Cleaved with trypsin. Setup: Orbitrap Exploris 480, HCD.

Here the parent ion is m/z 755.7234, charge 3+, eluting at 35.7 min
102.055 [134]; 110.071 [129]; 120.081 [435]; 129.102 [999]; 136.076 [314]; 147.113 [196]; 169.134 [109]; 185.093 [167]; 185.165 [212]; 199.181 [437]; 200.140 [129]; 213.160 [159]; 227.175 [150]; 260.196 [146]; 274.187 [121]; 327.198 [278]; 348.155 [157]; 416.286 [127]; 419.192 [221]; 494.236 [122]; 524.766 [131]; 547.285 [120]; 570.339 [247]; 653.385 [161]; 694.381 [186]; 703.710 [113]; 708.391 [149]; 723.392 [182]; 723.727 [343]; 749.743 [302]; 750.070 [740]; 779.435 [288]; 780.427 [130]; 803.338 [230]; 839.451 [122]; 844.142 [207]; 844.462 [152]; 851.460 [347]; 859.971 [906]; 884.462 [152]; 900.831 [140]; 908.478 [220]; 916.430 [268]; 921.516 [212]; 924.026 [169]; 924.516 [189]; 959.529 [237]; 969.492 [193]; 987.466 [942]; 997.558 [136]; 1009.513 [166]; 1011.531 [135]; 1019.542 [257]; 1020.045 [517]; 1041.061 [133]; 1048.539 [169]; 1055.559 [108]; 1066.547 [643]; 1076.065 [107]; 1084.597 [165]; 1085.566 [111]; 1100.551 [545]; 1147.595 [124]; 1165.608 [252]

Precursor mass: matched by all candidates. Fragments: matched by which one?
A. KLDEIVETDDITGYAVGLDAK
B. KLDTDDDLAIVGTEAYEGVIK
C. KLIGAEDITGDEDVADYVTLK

B, sequence KLDTDDDLAIVGTEAYEGVIK. The number of matched b and y ions is 1 for A, 14 for B and 2 for C.

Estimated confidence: very high, 99%
Annotated peaks:
129.102: y1-H2O
987.466: b9
1066.547: y10
1100.551: b10
136.076: imm Y
779.435: y7
916.430: b8
1165.608: y11
803.338: b7
908.478: y8
147.113: y1
723.392: y14-NH3^2+
1048.539: y10-H2O
1009.513: y9
708.391: y6
260.196: y2
102.055: imm E
524.766: y10-H2O^2+
780.427: y15-H2O^2+
416.286: y4
1147.595: y11-H2O
494.236: b9^2+